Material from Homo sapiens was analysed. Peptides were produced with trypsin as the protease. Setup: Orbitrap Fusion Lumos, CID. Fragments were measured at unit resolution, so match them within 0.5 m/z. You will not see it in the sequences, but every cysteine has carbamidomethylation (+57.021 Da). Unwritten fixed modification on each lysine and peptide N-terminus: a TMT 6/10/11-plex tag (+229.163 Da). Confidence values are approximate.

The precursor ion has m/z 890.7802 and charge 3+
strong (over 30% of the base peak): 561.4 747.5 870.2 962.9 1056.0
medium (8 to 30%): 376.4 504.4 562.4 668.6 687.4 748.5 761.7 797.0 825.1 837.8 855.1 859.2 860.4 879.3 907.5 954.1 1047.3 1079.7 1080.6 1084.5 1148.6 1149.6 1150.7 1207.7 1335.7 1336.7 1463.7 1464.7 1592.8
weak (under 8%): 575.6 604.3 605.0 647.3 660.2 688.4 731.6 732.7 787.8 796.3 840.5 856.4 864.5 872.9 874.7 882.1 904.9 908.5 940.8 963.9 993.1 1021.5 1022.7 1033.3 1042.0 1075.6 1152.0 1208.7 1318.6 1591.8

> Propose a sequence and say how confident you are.
NQSQGYNQWQQGQFWGQK (prob. 0.99)

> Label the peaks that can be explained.
| m/z | ion |
|---|---|
| 962.9 | b14^2 |
| 561.4 | y3 |
| 747.5 | y4 |
| 668.6 | y9^2 or b9^2 |
| 1149.6 | b8 |
| 376.4 | y1 |
| 1079.7 | y7 |
| 825.1 | b12^2 |
| 1335.7 | b9 or y9 |
| 562.4 | y3 iso1 |
| 1080.6 | y7 iso1 |
| 1150.7 | b8 iso1 |
| 748.5 | y4 iso1 |
| 761.7 | y10^2 |
| 907.5 | b6 |
| 1084.5 | b16^2 |
| 687.4 | b4 |
| 1464.7 | b10 iso1 |
| 1463.7 | b10 |
| 1207.7 | y8 |
| 504.4 | y2 |
| 1022.7 | y6 |
| 1021.5 | b7 |
| 1208.7 | y8 iso1 |
| 604.3 | y8^2 |
| 908.5 | b6 iso1 |
| 688.4 | b4 iso1 |
| 1591.8 | b11 |

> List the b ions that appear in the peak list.
b4, b6, b7, b8, b10, b11, b12, b14 and b16.

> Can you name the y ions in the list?
y1, y2, y3, y4, y6, y7, y8 and y10.